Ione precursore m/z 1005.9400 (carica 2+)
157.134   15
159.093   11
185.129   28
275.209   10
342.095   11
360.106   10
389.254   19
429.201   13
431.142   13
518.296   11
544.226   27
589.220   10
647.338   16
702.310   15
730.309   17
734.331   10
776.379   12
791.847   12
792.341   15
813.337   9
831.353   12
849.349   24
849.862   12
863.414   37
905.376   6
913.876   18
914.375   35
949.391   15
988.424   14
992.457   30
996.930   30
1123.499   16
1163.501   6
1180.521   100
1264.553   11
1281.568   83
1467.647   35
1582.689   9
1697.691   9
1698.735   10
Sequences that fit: {"LAEDDWTGMESEEENKK": "99%"}
Modifications: none
Chemical formula: C83H127N21O35S
Calculated monoisotopic mass: 2009.8524 Da
Share of listed intensity explained: 92%
From protein: Snurportin-1 (SNUPN, O95149)
Position in protein: 65-81
Observed mass: 2009.865 Da
Stretches of unproven order: none
Peak identities:
| m/z | ion |
|---|---|
| 157.134 | a2 |
| 159.093 | imm(W) |
| 185.129 | b2 |
| 275.209 | y2 |
| 342.095 | int EDD-H2O |
| 360.106 | int EDD |
| 389.254 | y3 |
| 429.201 | b4 |
| 431.142 | int AEDD |
| 518.296 | y4 |
| 544.226 | b5 |
| 647.338 | y5 |
| 702.310 | a6 |
| 730.309 | b6 |
| 734.331 | y12++ |
| 776.379 | y6 |
| 791.847 | y13++ |
| 813.337 | b7-H2O |
| 831.353 | b7 |
| 849.349 | y14++ |
| 863.414 | y7 |
| 905.376 | y15-NH3++ |
| 913.876 | y15++ |
| 914.375 | y15++ isotope |
| 949.391 | y16++ |
| 992.457 | y8 |
| 996.930 | precursor-H2O++ |
| 1123.499 | y9 |
| 1163.501 | y10-NH3 |
| 1180.521 | y10 |
| 1264.553 | y11-NH3 |
| 1281.568 | y11 |
| 1467.647 | y12 |
| 1582.689 | y13 |
| 1697.691 | y14 |

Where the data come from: Source organism: Homo sapiens. Proteins were digested with trypsin. The technique used to fragment the peptides was HCD.